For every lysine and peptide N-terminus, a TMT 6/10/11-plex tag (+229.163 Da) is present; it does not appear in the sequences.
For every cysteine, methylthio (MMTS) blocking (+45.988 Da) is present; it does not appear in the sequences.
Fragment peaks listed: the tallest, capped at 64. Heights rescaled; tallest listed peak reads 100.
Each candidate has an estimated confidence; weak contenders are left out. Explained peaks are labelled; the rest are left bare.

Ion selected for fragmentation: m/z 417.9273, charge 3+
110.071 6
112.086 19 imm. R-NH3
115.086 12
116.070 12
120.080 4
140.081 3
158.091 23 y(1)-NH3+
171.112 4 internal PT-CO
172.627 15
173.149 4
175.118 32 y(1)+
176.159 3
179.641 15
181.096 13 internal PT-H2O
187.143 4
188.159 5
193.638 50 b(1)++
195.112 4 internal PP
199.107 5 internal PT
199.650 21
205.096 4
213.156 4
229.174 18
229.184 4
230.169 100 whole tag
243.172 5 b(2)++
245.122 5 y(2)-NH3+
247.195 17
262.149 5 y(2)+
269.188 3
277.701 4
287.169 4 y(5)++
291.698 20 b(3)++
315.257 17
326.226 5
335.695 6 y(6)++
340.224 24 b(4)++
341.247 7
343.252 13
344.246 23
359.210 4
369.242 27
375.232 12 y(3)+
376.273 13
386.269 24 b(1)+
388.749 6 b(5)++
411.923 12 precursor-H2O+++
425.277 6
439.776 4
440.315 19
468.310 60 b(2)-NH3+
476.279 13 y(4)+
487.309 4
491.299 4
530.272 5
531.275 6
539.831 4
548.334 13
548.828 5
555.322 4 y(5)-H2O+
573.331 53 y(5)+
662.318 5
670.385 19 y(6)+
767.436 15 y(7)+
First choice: RVPPPTLSR (0.99)
Mods: only the fixed ones
Elemental formula: C53[13C]4H99N16[15N]O14
Calculated mass: 1250.7662 Da
Mass error: -4.9 ppm
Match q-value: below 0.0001
Observed mass: 1250.760 Da
Residues whose order the peaks leave open: none

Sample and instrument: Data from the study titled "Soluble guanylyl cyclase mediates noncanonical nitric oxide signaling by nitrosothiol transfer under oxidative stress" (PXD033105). Species in the dataset: Mus musculus and Rattus norvegicus. Enzyme used for proteolysis: trypsin. Spectra were acquired on Q Exactive HF.